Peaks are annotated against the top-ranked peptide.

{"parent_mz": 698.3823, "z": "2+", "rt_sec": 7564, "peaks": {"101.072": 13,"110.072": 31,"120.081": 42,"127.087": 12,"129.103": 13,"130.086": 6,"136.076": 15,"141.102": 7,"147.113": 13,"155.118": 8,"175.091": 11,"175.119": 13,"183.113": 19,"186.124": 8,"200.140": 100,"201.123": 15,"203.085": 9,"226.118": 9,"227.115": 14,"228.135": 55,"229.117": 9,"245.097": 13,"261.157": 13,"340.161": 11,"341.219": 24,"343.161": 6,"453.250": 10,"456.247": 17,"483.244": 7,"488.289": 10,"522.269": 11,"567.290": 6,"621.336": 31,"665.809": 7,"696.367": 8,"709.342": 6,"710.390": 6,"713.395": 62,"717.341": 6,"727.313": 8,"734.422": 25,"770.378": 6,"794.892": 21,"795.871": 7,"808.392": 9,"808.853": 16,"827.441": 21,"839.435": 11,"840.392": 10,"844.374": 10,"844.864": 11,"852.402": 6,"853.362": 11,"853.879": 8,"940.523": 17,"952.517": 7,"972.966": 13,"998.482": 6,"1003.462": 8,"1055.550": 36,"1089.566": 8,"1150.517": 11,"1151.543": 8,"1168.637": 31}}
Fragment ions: {"y1": 147.113, "y2": 261.157, "y4": 488.289, "y6": 713.395, "y7": 827.441, "y8": 940.523, "y9": 1055.550, "y10": 1168.637, "b2": 228.135, "b3": 341.219, "b4": 456.247, "y1-H2O": 129.103, "y1-NH3": 130.086, "y6-NH3": 696.367, "a2": 200.140, "int LD-CO": 201.123, "int PQ": 226.118, "int LD": 229.117, "int NPQ": 340.161, "int DLN": 343.161, "int LNPQ": 453.250, "int PQNIN": 567.290, "Imm-Q": 101.072}
Leading candidate: NLLDLNPQNINK
Match confidence: 99%
Modifications: none; Molecular formula: C60H102N18O20; Theoretical neutral mass: 1394.7518 Da; Explained intensity: 51%; Backbone bonds with an ion: 8 of 11; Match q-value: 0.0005; Measured neutral mass: 1394.750 Da

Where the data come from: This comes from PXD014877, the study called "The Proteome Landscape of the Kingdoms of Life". Sample details: organism: Gallus gallus; fraction: high-pH fraction 7. For digestion, trypsin was used. Instrument and fragmentation method: Q Exactive, HCD.